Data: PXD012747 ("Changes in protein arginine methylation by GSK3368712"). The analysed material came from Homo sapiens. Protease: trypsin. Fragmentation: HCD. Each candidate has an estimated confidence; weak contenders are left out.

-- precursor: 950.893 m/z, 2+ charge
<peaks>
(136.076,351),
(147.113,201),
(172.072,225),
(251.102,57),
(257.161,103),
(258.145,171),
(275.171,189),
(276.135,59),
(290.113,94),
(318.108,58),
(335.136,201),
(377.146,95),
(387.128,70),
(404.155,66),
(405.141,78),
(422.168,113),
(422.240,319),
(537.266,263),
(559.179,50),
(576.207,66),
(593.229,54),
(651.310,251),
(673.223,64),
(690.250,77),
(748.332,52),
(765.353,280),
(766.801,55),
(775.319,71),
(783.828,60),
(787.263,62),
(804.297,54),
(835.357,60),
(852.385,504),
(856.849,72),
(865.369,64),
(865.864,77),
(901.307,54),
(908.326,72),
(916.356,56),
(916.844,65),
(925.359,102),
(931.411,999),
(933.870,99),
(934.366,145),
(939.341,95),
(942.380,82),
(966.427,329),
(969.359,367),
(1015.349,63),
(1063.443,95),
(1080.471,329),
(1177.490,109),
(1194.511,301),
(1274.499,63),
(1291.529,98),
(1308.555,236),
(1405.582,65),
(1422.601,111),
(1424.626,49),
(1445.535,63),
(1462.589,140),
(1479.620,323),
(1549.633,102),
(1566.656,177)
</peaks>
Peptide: GNYSGNNNNNSNNDFQK (confidence 99%)
Modifications: none
Monoisotopic mass: 1899.7732 Da
Intensity explained: 72%
Backbone bonds with an ion: 15 of 16
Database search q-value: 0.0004
Assigned peaks: 136.076 -> imm Y, 147.113 -> y1, 172.072 -> b2, 251.102 -> YS internal, 257.161 -> y2-H2O, 258.145 -> y2-NH3, 275.171 -> y2, 276.135 -> FQ internal, 318.108 -> b3-NH3, 335.136 -> b3, 377.146 -> NDF internal, 404.155 -> b4-H2O, 405.141 -> b4-NH3, 422.168 -> b4, 422.240 -> y3, 537.266 -> y4, 576.207 -> b6-NH3, 593.229 -> b6, 651.310 -> y5, 690.250 -> b7-NH3, 748.332 -> y6-NH3, 765.353 -> y6, 775.319 -> y14-NH3++, 783.828 -> y14++, 804.297 -> b8-NH3, 835.357 -> y7-NH3, 852.385 -> y7, 856.849 -> y15-NH3++, 865.369 -> y15++, 865.864 -> y15++ isotope, 942.380 -> precursor-NH3++, 966.427 -> y8, 1063.443 -> y9-NH3, 1080.471 -> y9, 1177.490 -> y10-NH3, 1194.511 -> y10, 1291.529 -> y11-NH3, 1308.555 -> y11, 1405.582 -> y12-NH3, 1422.601 -> y12, 1462.589 -> y13-NH3, 1479.620 -> y13, 1549.633 -> y14-NH3, 1566.656 -> y14